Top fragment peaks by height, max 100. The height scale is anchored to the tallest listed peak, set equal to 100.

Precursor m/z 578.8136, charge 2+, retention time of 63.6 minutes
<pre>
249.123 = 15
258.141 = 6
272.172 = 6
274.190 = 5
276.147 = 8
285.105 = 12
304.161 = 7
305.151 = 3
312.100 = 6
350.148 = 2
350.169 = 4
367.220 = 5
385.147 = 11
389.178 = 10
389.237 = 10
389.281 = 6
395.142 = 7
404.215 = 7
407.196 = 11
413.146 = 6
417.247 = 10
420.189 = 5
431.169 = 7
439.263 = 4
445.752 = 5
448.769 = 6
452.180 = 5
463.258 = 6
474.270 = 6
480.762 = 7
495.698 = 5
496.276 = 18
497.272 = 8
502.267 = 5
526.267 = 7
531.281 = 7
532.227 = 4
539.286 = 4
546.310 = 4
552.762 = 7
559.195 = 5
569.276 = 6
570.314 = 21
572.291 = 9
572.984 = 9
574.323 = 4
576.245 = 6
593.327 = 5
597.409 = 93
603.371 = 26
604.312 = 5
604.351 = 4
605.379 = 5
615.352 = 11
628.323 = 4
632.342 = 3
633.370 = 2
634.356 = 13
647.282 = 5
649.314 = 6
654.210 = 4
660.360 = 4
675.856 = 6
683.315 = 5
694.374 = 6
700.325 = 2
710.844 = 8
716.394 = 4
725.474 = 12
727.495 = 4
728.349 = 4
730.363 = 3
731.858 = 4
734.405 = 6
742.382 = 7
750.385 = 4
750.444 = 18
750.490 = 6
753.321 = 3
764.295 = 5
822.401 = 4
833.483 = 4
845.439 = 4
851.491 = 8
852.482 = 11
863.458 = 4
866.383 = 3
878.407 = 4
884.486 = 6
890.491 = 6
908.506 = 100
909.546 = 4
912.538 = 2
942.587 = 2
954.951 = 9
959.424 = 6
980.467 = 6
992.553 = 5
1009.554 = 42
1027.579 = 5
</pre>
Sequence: FTGTFTLIEK
ID confidence: 99%
Elemental formula: C55H85N11O16; Monoisotopic mass: 1155.6176 Da; Error: -4.3 ppm; Intensity explained: 35%; Backbone bonds with an ion: 6 of 9; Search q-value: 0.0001; Protein match: Cell wall anchor protein (Fjoh_3297, A5FEQ4); Protein positions: 266-275; Measured neutral mass: 1155.613 Da; Residues the ladder does not order: T6-L7, I8-K10
Marked peaks:
- y8, 908.506
- y9, 1009.554
- y5, 603.371
- y9-H2O++, 496.276
- y6, 750.444
- b2, 249.123
- b4, 407.196
- y3, 389.237
- y7-H2O++, 417.247
- b4-H2O, 389.178
- y7, 851.491
- internal-TFTL, 463.258
- y2-H2O, 258.141
- y8-H2O, 890.491
- y8-H2O++, 445.752
- b8-H2O, 863.458
- internal-TFT, 350.169
- y7-H2O, 833.483
- b7-H2O, 750.385

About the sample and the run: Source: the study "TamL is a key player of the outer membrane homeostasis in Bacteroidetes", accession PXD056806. Material from Flavobacterium johnsoniae was analysed. Sample details: medium: CYE medium. Digestion: trypsin. Acquisition instrument: timsTOF Pro.